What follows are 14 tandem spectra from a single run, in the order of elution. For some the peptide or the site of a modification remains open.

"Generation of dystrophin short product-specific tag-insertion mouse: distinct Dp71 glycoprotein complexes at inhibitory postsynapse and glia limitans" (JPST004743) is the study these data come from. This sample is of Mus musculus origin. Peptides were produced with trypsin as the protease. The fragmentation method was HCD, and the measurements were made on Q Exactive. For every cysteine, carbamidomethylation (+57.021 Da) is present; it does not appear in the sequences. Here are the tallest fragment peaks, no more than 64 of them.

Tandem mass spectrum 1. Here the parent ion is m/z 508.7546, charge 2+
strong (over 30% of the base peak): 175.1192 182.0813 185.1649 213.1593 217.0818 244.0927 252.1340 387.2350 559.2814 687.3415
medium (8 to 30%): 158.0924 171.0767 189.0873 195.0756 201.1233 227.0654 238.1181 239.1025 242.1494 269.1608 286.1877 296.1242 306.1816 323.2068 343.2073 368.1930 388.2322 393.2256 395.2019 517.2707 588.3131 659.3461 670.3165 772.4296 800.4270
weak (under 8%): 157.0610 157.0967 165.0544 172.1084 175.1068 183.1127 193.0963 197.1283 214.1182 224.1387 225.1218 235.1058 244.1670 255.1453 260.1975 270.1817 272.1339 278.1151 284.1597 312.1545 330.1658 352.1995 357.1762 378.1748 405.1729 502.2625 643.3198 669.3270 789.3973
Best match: TDLQGDTPR[Methyl], probability 85%; alternatively anything else, probability 15%
Elemental formula: C41H69N13O17
Assignments:
y2: 286.1877
y3: 387.2350
y4: 502.2625
y5: 559.2814
y6: 687.3415
y7: 800.4270
b2: 217.0818
b3: 330.1658
y1-NH3: 172.1084
y2-NH3: 269.1608
y6-H2O: 669.3270
y6-NH3: 670.3165
b3-H2O: 312.1545
a2: 189.0873
internal DLQ: 357.1762

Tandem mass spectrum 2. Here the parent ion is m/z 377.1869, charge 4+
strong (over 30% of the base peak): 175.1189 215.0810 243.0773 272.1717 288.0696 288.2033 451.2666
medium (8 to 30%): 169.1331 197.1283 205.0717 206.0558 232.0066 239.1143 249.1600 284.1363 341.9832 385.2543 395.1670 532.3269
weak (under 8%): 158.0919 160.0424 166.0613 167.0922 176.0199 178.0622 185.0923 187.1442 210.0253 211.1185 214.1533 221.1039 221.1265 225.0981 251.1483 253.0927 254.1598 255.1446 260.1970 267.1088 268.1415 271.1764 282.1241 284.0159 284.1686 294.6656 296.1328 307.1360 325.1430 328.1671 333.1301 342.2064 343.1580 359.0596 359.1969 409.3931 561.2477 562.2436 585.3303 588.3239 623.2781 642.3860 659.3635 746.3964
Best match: [Formyl]-THQLDHSAHYLR, probability 85%; alternatively anything else, probability 15%
Elemental formula: C65H96N22O20
Assignments:
y1: 175.1189
y2: 288.2033
y3: 451.2666
y4: 588.3239
y4++: 294.6656
y5: 659.3635
y6: 746.3964
b2: 267.1088
b3: 395.1670
b5: 623.2781
y1-NH3: 158.0919
y2-NH3: 271.1764
a2: 239.1143
internal HSA: 296.1328

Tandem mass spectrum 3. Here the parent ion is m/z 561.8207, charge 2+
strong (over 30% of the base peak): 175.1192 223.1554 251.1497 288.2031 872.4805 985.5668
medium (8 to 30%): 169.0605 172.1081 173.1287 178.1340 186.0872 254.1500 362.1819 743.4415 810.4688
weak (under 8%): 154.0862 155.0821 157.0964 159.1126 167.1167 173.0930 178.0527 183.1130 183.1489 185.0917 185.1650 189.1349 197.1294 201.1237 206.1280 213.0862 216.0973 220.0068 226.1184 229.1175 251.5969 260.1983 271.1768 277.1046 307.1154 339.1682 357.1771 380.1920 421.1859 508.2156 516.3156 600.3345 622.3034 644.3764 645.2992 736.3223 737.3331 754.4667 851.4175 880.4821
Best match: HLEVQVEVR[Methyl], probability 85%; alternatively anything else, probability 15%
Elemental formula: C49H83N15O15
Assignments:
y1: 189.1349
y2: 288.2031
y4: 516.3156
y5: 644.3764
y6: 743.4415
y7: 872.4805
y8: 985.5668
b2: 251.1497
b3: 380.1920
y1-NH3: 172.1081
y2-NH3: 271.1768
b3-H2O: 362.1819
a2: 223.1554
internal EV-CO: 201.1237
internal EV: 229.1175
internal EVQ-H2O: 339.1682
internal EVQ: 357.1771

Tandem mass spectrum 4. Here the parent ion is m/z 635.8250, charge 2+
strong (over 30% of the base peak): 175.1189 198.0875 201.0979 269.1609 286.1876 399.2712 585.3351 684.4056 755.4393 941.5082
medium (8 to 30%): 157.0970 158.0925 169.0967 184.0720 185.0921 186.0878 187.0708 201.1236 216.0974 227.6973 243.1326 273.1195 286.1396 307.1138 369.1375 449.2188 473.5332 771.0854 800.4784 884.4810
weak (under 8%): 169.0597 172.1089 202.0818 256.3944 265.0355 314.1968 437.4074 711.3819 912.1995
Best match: GGSQGEAVGELPR[Methyl], probability 60%; alternatively anything else, probability 40%
Assignments:
y2: 286.1876
y3: 399.2712
y5: 585.3351
y6: 684.4056
y7: 755.4393
y8: 884.4810
y9: 941.5082
b3: 202.0818
y1-NH3: 172.1089
y2-NH3: 269.1609
b3-H2O: 184.0720
internal VG: 157.0970
internal QG-CO: 158.0925
internal GE-H2O: 169.0597
internal QG: 186.0878
internal GE: 187.0708
internal SQ-H2O: 198.0875
internal SQ: 216.0974
internal EL: 243.1326
internal GSQ: 273.1195
internal VGE: 286.1396

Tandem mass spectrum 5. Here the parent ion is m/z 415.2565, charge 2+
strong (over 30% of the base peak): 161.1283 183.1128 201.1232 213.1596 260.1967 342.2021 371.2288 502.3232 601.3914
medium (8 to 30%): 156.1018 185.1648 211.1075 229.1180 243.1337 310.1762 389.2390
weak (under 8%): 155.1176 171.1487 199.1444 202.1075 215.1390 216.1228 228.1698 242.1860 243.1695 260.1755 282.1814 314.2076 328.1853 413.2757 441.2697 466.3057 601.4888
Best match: unassigned

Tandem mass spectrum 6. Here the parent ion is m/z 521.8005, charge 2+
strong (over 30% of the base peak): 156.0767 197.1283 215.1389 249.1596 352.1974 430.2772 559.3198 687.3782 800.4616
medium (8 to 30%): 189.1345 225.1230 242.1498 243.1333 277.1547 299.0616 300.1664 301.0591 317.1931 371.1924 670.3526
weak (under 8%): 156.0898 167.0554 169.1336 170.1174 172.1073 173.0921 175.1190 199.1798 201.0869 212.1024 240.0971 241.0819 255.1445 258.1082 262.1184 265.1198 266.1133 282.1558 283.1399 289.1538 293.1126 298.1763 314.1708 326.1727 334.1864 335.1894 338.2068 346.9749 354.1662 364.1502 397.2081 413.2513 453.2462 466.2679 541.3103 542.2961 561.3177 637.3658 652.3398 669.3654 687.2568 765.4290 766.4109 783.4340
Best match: EILQEIQR[Methyl], probability 90%
Elemental formula: C45H79N13O15
Assignments:
y1: 189.1345
y2: 317.1931
y3: 430.2772
y4: 559.3198
y5: 687.3782
y6: 800.4616
b2: 243.1333
y1-NH3: 172.1073
y2-NH3: 300.1664
y3-NH3: 413.2513
y4-H2O: 541.3103
y4-NH3: 542.2961
y5-H2O: 669.3654
y5-NH3: 670.3526
y5-H2O++: 335.1894
y6-NH3: 783.4340
b2-H2O: 225.1230
b3-H2O: 338.2068
b4-H2O: 466.2679
a2: 215.1389
internal QE-H2O: 240.0971
internal LQ: 242.1498
internal QE: 258.1082
internal LQE: 371.1924

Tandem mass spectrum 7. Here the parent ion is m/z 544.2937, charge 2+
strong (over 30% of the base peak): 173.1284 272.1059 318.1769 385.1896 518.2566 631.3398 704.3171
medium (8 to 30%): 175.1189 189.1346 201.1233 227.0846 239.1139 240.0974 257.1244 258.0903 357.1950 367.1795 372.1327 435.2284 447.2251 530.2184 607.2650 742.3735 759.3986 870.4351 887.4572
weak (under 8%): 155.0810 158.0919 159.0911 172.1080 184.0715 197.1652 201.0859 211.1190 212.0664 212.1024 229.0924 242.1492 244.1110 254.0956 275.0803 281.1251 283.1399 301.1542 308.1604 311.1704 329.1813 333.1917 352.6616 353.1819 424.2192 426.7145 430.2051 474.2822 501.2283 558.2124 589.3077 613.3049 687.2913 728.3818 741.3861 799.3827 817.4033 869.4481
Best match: SLQQLAEE[Methyl]R, probability 55%; alternatively SLQQLAEER[Methyl], probability 35%
Localization is not certain.
Assignments (first sequence):
y1: 175.1189
y2: 318.1769
y4: 518.2566
y5: 631.3398
y6: 759.3986
y7: 887.4572
b2: 201.1233
b3: 329.1813
y1-NH3: 158.0919
y2-NH3: 301.1542
y4-NH3: 501.2283
y6-H2O: 741.3861
y6-NH3: 742.3735
y7-H2O: 869.4481
y7-NH3: 870.4351
y7-H2O++: 435.2284
b3-H2O: 311.1704
a2: 173.1284
internal AE: 201.0859
internal LQ: 242.1492
internal QQ: 257.1244

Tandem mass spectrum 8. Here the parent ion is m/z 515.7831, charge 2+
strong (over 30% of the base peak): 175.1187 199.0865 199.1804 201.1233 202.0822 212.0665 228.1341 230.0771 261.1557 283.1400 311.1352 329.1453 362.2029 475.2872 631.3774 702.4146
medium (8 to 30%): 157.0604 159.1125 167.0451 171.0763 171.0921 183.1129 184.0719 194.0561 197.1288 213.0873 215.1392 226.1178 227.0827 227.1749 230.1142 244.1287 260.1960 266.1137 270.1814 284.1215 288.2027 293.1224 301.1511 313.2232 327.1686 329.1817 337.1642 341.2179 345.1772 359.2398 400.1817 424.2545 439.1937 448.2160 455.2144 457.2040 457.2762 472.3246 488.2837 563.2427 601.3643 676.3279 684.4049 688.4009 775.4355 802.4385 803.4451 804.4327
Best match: [Formyl]-NSVAGVLTNK, probability 85%; alternatively anything else, probability 15%
Elemental formula: C43H75N13O16
Assignments:
y2: 261.1557
y3: 362.2029
y4: 475.2872
y6: 631.3774
y7: 702.4146
b2: 230.0771
b3: 329.1453
b4: 400.1817
b5: 457.2040
y2-NH3: 244.1287
y3-NH3: 345.1772
y4-H2O: 457.2762
y7-H2O: 684.4049
b2-H2O: 212.0665
b3-H2O: 311.1352
b5-H2O: 439.1937
a2: 202.0822
a3: 301.1511
internal LT-H2O: 197.1288
internal LT: 215.1392
internal VAG: 228.1341
internal GVL: 270.1814
internal LTN: 329.1817
internal AGVL: 341.2179

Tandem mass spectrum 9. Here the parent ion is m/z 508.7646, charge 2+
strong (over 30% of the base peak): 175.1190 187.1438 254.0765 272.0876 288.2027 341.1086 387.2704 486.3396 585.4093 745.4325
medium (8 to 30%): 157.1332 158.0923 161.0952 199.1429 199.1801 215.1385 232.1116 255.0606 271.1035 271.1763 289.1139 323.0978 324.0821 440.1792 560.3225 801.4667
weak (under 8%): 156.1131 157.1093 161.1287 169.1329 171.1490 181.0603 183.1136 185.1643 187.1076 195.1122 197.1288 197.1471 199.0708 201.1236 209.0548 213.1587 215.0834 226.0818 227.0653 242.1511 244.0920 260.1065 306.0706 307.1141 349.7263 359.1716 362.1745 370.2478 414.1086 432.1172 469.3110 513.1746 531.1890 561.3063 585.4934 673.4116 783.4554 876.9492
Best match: [Formyl]-NECVVVIR, probability 85%; alternatively anything else, probability 15%
Elemental formula: C42H73N13O14S
Assignments:
y1: 175.1190
y2: 288.2027
y3: 387.2704
y4: 486.3396
y5: 585.4093
y6: 745.4325
b2: 272.0876
b3: 432.1172
b4: 531.1890
y1-H2O: 157.1093
y1-NH3: 158.0923
y2-NH3: 271.1763
y3-NH3: 370.2478
y4-NH3: 469.3110
b2-H2O: 254.0765
b2-NH3: 255.0606
b3-H2O: 414.1086
b4-H2O: 513.1746
a2: 244.0920
internal VV-CO: 171.1490
internal VI-CO: 185.1643
internal VV: 199.1429
internal VI: 213.1587
internal CV-CO: 232.1116
internal CV: 260.1065
internal CVV: 359.1716

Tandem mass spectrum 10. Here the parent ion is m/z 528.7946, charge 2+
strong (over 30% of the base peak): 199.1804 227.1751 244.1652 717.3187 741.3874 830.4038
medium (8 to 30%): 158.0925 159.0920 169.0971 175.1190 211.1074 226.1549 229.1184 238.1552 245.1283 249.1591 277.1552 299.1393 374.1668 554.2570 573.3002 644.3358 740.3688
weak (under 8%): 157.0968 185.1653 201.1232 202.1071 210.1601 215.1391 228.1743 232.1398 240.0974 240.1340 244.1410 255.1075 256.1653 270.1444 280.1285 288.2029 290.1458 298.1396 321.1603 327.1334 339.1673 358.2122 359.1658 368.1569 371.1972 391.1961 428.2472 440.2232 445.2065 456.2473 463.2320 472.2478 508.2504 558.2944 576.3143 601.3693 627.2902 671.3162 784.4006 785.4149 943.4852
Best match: LLIYYTS[Formyl]R, probability 80%; alternatively LLIYYT[Formyl]SR, probability 10%
Localization is not certain.
Assignments (first sequence):
y1: 175.1190
y2: 290.1458
y3: 391.1961
y4: 554.2570
y5: 717.3187
y5++: 359.1658
y6: 830.4038
y7: 943.4852
y7++: 472.2478
b2: 227.1751
y1-NH3: 158.0925
y3-NH3: 374.1668
a2: 199.1804
internal IY-CO: 249.1591
internal IY: 277.1552
internal YY-CO: 299.1393
internal YY: 327.1334

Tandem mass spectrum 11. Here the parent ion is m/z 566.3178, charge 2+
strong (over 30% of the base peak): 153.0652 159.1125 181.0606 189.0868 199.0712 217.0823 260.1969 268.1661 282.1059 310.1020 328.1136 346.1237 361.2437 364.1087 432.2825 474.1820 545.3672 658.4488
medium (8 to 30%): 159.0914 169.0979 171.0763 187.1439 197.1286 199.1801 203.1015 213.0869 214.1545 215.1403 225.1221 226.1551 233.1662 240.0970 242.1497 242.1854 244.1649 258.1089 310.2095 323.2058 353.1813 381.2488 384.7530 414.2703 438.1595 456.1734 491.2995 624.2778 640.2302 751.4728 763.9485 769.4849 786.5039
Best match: [Formyl]-STEQILATLK, probability 90%
Elemental formula: C49H86N12O18
Assignments:
y2: 260.1969
y3: 361.2437
y4: 432.2825
y5: 545.3672
y6: 658.4488
y7: 786.5039
b2: 217.0823
b3: 346.1237
b4: 474.1820
y2-H2O: 242.1854
y4-H2O: 414.2703
y7-NH3: 769.4849
y7-H2O++: 384.7530
b2-H2O: 199.0712
b3-H2O: 328.1136
b4-H2O: 456.1734
a2: 189.0868
internal TL-CO: 187.1439
internal TL-H2O: 197.1286
internal QI-CO: 214.1545
internal TL: 215.1403
internal EQ-H2O: 240.0970
internal QI: 242.1497
internal EQ: 258.1089

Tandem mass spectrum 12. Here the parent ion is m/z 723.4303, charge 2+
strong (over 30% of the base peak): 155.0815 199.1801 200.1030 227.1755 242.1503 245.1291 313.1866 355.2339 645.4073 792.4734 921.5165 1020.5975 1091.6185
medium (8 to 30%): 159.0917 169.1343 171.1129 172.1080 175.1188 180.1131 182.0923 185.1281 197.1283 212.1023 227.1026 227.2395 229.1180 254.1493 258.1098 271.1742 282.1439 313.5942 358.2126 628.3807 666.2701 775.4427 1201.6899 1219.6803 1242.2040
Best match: ILQAVEFPFLVR[Methyl], probability 45%; alternatively anything else, probability 55%
Assignments:
y5: 645.4073
y6: 792.4734
y7: 921.5165
y8: 1020.5975
y9: 1091.6185
y10: 1219.6803
b2: 227.1755
b3: 355.2339
y1-NH3: 172.1080
y2-NH3: 271.1742
y5-NH3: 628.3807
y6-NH3: 775.4427
a2: 199.1801
internal AV: 171.1129
internal QA: 200.1030
internal VE: 229.1180
internal LQ: 242.1503
internal FP: 245.1291
internal LQA: 313.1866
internal PFL: 358.2126

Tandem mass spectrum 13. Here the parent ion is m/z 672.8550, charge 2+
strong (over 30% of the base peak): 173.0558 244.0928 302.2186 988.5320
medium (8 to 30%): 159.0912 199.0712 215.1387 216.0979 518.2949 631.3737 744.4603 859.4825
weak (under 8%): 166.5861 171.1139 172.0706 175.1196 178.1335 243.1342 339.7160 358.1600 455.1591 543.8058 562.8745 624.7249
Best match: DGAIEDIITDLR[Methyl], probability 65%; alternatively DGAIEDIITD[Methyl]LR, probability 10%; alternatively anything else, probability 25%
Localization is not certain.
Assignments (first sequence):
y2: 302.2186
y4: 518.2949
y5: 631.3737
y6: 744.4603
y7: 859.4825
y8: 988.5320
b2: 173.0558
b3: 244.0928
a3: 216.0979
internal IT: 215.1387
internal IE: 243.1342
internal IED: 358.1600

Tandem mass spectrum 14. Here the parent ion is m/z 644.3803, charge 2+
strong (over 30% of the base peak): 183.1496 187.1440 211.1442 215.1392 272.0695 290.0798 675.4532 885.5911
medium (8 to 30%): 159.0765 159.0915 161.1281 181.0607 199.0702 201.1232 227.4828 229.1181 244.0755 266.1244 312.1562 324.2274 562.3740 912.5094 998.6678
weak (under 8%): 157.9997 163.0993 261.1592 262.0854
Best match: ECLPLIIFLR[Methyl], probability 35%; alternatively anything else, probability 65%
Assignments:
y4: 562.3740
y5: 675.4532
y7: 885.5911
y8: 998.6678
b2: 290.0798
b2-H2O: 272.0695
a2: 262.0854
internal LP-CO: 183.1496
internal LP: 211.1442
internal IF: 261.1592
internal LPL: 324.2274